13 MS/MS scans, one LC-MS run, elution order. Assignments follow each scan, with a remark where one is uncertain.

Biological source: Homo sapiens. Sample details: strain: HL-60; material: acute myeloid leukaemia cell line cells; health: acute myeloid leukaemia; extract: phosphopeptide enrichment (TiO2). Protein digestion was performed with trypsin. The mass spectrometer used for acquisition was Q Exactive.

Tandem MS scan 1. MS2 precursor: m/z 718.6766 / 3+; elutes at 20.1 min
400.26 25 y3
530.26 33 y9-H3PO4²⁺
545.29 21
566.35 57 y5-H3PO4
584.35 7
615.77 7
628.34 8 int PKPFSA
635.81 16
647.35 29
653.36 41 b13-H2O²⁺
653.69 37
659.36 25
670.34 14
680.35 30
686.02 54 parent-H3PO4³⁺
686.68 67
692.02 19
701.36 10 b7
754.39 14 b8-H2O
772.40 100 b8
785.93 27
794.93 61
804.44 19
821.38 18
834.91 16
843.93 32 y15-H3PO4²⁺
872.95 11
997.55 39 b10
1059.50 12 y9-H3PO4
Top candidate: SGPKPFSAPKPQTS[Phospho]PS[Phospho]PKR [75%]; or SGPKPFSAPKPQT[Phospho]SPS[Phospho]PKR [10%]; or SGPKPFSAPKPQT[Phospho]S[Phospho]PSPKR [5%]
Taxon: Homo sapiens
Observed mass: 2153.008 Da

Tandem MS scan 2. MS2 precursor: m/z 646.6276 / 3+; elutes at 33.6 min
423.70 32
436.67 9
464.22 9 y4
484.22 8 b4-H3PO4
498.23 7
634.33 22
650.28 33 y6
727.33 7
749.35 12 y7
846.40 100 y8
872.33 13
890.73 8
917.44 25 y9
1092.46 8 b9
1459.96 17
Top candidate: EERS[Phospho]PQTLAPVGEDAMK [75%]; or EERSPQT[Phospho]LAPVGEDAMK [15%]
Taxon: Homo sapiens
Observed mass: 1936.861 Da

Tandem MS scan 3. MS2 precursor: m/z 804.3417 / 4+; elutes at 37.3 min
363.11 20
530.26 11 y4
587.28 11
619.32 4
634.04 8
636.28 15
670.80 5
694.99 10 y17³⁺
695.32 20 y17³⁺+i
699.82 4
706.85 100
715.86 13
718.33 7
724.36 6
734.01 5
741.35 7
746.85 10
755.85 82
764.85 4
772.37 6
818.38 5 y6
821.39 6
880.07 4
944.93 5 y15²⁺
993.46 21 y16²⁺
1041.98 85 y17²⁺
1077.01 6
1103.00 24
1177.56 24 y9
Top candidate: C[Carbamidomethyl]SDVSELSSS[Phospho]PPGPYHQEPYVC[Carbamidomethyl]KPEER [20%]; or C[Carbamidomethyl]S[Phospho]DVSELSSSPPGPYHQEPYVC[Carbamidomethyl]KPEER [15%]; or C[Carbamidomethyl]SDVS[Phospho]ELSSSPPGPYHQEPYVC[Carbamidomethyl]KPEER [15%]; or C[Carbamidomethyl]SDVSELS[Phospho]SSPPGPYHQEPYVC[Carbamidomethyl]KPEER [10%]
Observed mass: 3213.338 Da

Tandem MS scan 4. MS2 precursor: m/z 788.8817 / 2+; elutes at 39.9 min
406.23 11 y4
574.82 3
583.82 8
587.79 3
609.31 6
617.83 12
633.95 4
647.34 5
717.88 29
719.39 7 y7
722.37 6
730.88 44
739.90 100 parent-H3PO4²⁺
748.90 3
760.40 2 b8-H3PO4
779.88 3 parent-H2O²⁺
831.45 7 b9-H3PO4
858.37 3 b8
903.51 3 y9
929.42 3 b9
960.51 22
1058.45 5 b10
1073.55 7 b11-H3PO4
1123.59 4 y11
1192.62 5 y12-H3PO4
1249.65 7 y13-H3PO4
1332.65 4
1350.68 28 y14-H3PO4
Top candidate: KTGS[Phospho]YGALAEITASK [95%]
Calculated mass: 1575.7546 Da
Matched intensity: 56%
Taxon: Homo sapiens
Observed mass: 1575.749 Da

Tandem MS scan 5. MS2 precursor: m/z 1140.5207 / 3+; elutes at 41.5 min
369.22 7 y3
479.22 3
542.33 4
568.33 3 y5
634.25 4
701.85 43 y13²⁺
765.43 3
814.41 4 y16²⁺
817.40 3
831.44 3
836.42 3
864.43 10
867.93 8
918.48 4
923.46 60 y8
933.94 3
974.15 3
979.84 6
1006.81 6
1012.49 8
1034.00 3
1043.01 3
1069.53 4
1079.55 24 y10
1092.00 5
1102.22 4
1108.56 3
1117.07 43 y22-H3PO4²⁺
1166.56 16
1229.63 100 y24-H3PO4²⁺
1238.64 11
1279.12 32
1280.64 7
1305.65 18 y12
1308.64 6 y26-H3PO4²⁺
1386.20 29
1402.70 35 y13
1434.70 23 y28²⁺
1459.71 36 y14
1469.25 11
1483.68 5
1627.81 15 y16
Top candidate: GTEPS[Phospho]PGGTPQPSRPVS[Phospho]PAGPPEGVPEEAQPPR [55%]; or GT[Phospho]EPSPGGTPQPSRPVS[Phospho]PAGPPEGVPEEAQPPR [15%]; or GTEPS[Phospho]PGGTPQPS[Phospho]RPVSPAGPPEGVPEEAQPPR [10%]
Taxon: Homo sapiens
Observed mass: 3418.540 Da

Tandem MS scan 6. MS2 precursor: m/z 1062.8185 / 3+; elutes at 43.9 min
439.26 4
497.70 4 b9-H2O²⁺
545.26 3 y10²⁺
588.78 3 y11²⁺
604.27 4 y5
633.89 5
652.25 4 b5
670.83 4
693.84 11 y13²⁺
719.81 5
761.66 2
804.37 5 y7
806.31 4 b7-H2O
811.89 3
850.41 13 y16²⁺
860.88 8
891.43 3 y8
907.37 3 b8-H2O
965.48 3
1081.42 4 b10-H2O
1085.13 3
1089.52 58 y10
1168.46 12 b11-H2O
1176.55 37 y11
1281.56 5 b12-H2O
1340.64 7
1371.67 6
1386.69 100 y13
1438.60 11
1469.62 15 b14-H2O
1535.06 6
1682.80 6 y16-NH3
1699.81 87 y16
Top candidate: RNS[Phospho]VDTATSSSLSTPSEPLSPTSSLGEERN [80%]
Observed mass: 3185.434 Da

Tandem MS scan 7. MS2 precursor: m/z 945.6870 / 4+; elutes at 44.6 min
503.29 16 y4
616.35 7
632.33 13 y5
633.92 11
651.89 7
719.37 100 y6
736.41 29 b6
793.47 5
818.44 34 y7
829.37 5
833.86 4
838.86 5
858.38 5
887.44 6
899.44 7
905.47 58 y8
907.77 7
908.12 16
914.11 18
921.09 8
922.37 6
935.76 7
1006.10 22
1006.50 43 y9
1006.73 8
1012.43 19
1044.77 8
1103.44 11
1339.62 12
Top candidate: KTQQLHPVLQKPS[Phospho]VFGNDSDDDDETSVSESLQR [25%]; or KTQQLHPVLQKPSVFGNDS[Phospho]DDDDETSVSESLQR [20%]; or KTQQLHPVLQKPSVFGNDSDDDDET[Phospho]SVSESLQR [10%]
Observed mass: 3778.719 Da

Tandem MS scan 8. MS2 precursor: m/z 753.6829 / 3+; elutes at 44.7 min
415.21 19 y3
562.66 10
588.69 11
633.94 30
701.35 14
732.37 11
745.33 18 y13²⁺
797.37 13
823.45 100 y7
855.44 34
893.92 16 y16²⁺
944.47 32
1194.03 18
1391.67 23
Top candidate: NTSGLPAEPESVSS[Phospho]PPTLHMK [40%]; or NTSGLPAEPES[Phospho]VSSPPTLHMK [10%]; or NTSGLPAEPESVS[Phospho]SPPTLHMK [10%]
Observed mass: 2258.027 Da

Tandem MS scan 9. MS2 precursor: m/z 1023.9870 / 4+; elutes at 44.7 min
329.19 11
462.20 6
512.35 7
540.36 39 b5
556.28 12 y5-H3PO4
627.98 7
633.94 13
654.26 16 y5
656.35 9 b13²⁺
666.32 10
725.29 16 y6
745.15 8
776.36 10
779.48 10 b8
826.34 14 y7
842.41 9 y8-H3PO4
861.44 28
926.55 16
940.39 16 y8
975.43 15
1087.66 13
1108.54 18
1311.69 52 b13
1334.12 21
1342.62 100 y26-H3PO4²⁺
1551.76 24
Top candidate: KLNLAPAATTSNEPSGNNPPTHLSLDPTNAENTASQS[Phospho]PR [50%]; or KLNLAPAATTSNEPSGNNPPTHLSLDPTNAENTAS[Phospho]QSPR [10%]
Observed mass: 4091.919 Da

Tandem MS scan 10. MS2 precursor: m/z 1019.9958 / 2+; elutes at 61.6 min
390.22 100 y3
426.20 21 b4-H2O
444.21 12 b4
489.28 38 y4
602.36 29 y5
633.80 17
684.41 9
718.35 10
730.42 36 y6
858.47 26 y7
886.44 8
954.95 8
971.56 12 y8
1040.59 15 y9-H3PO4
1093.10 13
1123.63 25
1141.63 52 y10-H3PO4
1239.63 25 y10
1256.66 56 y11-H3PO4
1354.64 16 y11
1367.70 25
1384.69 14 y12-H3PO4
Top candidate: NLSELQDTS[Phospho]LQQLVSQR [95%]
Calculated mass: 2037.9732 Da
Matched intensity: 80%
Taxon: Homo sapiens
Observed mass: 2037.977 Da

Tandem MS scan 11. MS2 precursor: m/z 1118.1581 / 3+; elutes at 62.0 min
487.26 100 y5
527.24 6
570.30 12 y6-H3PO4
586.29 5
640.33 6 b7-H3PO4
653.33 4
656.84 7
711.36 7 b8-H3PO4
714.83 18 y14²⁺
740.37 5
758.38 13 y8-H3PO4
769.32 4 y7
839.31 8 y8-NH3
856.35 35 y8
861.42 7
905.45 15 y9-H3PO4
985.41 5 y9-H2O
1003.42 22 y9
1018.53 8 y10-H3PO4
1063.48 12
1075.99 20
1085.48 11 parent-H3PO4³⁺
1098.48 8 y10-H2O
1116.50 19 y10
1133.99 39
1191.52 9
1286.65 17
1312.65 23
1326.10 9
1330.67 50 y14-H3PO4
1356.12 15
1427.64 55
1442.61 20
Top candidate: T[Phospho]VAISDAAQLPHDYC[Carbamidomethyl]TTPGGTLFSTT[Phospho]PGGTR [25%]; or TVAIS[Phospho]DAAQLPHDYC[Carbamidomethyl]TTPGGTLFSTT[Phospho]PGGTR [25%]; or TVAISDAAQLPHDYC[Carbamidomethyl]TT[Phospho]PGGTLFSTT[Phospho]PGGTR [15%]; or TVAISDAAQLPHDY[Phospho]C[Carbamidomethyl]TTPGGTLFSTT[Phospho]PGGTR [15%]
Observed mass: 3351.452 Da

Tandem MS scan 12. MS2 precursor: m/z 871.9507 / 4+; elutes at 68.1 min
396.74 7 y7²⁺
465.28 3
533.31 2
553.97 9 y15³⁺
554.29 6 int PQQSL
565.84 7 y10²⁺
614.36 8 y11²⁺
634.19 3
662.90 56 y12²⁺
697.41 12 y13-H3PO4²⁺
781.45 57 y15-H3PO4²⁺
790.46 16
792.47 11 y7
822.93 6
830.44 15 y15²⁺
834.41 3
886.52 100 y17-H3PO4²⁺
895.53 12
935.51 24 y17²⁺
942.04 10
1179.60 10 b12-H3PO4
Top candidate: ILEGPQQSLSGS[Phospho]PLQPIPAS[Phospho]PPPQIPPGLRPR [55%]; or ILEGPQQS[Phospho]LSGSPLQPIPAS[Phospho]PPPQIPPGLRPR [20%]; or ILEGPQQSLS[Phospho]GSPLQPIPAS[Phospho]PPPQIPPGLRPR [15%]
Taxon: Homo sapiens
Observed mass: 3483.774 Da

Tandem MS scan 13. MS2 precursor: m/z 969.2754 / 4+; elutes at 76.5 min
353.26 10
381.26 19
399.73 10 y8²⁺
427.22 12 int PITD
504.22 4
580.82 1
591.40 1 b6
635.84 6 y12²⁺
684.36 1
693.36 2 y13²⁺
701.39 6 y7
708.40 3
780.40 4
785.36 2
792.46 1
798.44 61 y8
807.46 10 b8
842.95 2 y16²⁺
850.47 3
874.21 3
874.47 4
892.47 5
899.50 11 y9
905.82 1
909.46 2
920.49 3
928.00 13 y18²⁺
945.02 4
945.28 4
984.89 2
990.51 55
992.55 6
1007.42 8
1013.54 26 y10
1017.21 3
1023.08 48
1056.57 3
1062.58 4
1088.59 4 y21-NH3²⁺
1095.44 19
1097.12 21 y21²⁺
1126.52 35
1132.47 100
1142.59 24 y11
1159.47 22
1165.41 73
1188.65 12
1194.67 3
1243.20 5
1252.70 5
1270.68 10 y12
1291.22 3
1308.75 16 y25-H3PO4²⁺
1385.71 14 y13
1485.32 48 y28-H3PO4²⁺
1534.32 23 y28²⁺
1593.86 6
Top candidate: VPLAPITDPQQLQLS[Phospho]PLKGLSLVDKENTPPALSGTR [90%]
Calculated mass: 3873.0653 Da
Matched intensity: 40%
Taxon: Homo sapiens
Observed mass: 3873.072 Da